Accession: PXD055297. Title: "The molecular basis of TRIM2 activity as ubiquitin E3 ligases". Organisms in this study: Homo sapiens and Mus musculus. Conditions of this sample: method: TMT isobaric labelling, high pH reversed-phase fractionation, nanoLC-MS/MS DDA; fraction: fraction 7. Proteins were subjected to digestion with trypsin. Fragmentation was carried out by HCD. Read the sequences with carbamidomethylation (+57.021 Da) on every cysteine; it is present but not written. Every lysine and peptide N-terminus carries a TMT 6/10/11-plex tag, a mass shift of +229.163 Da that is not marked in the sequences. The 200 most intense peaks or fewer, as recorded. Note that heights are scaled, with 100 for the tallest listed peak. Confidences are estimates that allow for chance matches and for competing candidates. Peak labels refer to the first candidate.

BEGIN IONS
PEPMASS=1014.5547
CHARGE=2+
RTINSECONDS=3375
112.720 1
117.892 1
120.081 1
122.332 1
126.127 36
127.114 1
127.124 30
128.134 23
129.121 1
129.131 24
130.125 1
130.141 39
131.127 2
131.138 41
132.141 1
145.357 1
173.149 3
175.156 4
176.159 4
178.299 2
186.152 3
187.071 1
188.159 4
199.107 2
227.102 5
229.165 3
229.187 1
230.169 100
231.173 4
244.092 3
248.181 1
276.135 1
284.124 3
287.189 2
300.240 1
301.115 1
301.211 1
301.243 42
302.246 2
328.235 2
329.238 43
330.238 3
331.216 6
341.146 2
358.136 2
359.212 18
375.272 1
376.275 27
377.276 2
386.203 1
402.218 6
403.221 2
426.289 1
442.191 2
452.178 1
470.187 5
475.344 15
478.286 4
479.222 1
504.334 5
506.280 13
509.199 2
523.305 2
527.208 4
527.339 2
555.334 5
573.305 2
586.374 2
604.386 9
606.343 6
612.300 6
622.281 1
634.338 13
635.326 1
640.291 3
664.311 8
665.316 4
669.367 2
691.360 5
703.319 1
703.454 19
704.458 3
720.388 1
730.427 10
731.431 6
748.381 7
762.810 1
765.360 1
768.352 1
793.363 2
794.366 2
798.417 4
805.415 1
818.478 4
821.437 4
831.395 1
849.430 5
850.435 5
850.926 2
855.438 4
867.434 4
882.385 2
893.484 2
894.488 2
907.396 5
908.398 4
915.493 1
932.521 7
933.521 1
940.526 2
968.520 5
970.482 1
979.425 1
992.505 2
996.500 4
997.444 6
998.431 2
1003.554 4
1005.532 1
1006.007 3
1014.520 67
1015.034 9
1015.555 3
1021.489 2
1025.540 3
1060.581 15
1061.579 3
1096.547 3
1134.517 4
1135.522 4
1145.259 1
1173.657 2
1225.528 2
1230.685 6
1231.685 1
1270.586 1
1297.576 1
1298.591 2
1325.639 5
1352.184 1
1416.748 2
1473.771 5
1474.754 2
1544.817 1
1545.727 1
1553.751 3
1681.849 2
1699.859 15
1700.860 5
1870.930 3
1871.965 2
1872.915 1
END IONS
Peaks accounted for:
ion	m/z
y1+	376.275
y2+	475.344
y3+	604.386
y4+	703.454
y5+	818.478
y6+	932.521
y7+	1003.554
y8+	1060.581
y9+	1173.657
y10+	1230.685
y12+	1416.748
y13+	1473.771
y15+	1699.859
b1+	329.238
b2+	426.289
b3+	555.334
b5+	669.367
b6+	798.417
b7+	855.438
b8+	968.520
b9+	1025.540
b12+	1325.639
b14+	1553.751
y3-H2O+	586.374
y6-NH3+	915.493
y15-H2O+	1681.849
a1+	301.243
a3+	527.339
a8+	940.526
precursor-H2O++	1005.532
int. EG	187.071
int. PE-CO	199.107
int. PE	227.102
int. EGG	244.092
int. PEG	284.124
int. AND	301.115
int. PEGG	341.146
int. GAND	358.136
int. PEGGE	470.187
int. PEGGEG	527.208
whole tag	230.169
reporter ion	126.127
reporter ion	127.124
reporter ion	128.134
reporter ion	129.131
reporter ion	130.141
reporter ion	131.138
reporter ion 13C	132.141
whole tag 13C	231.173
a1+ 13C	302.246
b1+ 13C	330.238
y1+ 13C	377.276
y4+ 13C	704.458
y6+ 13C	933.521
y8+ 13C	1061.579
y10+ 13C	1231.685
y15+ 13C	1700.860
Candidate: VPEGGEGIGANDVEVK
Conf.: confident
Molecular formula: C82[13C]8H148N20[15N]2O30 | Calculated monoisotopic mass: 2027.0941 Da | Error: +0.4 ppm | Intensity explained: 63% | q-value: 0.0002 | Precursor neutral mass: 2027.095 Da | Stretches of unproven order: none
Probable co-eluting peptide: GDFDENLNYPEQK, 2+, precursor 1014.01. Ions: b2+ 402.218, y2+ 504.334, b4+ 664.311, y4+ 730.427, y5+ 893.484, b6+ 907.396, b8+ 1134.517